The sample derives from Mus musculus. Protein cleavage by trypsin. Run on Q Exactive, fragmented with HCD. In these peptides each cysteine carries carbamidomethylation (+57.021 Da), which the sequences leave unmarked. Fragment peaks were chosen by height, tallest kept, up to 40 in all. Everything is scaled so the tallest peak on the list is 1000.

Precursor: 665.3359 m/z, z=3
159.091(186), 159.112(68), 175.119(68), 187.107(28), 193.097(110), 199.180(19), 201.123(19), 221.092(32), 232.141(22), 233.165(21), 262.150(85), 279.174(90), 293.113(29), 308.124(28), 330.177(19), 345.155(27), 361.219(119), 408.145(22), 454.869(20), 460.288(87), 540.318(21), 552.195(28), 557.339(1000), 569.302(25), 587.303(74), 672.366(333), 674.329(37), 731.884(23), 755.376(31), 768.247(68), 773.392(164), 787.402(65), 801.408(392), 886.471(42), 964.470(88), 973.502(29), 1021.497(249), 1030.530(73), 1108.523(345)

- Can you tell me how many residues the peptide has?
  Peptide length = 17 residues.

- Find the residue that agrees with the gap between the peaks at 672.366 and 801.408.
  A difference of 129.042 is observed; it matches glutamate (E), residue mass 129.043.

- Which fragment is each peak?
  557.339: y5; 801.408: y7; 1108.523: y10; 672.366: y6; 1021.497: y9; 159.091: immonium W; 773.392: b6; 361.219: y3; 193.097: int(GY-CO); 279.174: y5^2; 964.470: y8; 460.288: y4; 262.150: y2; 1030.530: b9; 159.112: a2; 175.119: y1; 886.471: b7; 221.092: int(GY); 755.376: b6-H2O; 973.502: b8; 293.113: int(YE); 308.124: int(SGY); 187.107: b2; 345.155: int(SAW); 569.302: b5-H2O; 540.318: y5-NH3; 330.177: int(SK(gg)); 201.123: int(LS)

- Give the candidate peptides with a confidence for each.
  VSK(gg)SAWLSGYEDPVVSR [0.99]

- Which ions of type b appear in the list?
  b2, b6, b7, b8 and b9.

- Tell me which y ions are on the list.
  y1, y2, y3, y4, y5, y6, y7, y8, y9 and y10.